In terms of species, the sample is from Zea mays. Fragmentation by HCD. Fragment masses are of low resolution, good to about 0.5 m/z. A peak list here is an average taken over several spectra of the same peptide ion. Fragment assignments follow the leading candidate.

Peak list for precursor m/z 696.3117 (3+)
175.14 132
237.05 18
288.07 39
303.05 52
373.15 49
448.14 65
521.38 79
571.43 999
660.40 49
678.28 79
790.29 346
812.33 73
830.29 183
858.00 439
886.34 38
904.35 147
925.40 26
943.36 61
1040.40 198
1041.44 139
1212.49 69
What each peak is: 175.14 is y1 | 790.29 is y7 | 1040.40 is y9 | 1212.49 is y11 | 858.00 is y17 2+ | 373.15 is b4 | 886.34 is y8-NH3 | 1041.44 is y9 iso1
Match: MGLAGDGSADTAHLSNNENGR 90%
Modifications: none | Monoisotopic mass: 2085.9134 Da | Backbone bonds with an ion: 5 of 20 | Order not fixed by the main ion series: M1-A4, G5-D10, T11-A12, H13-L14, S15-G20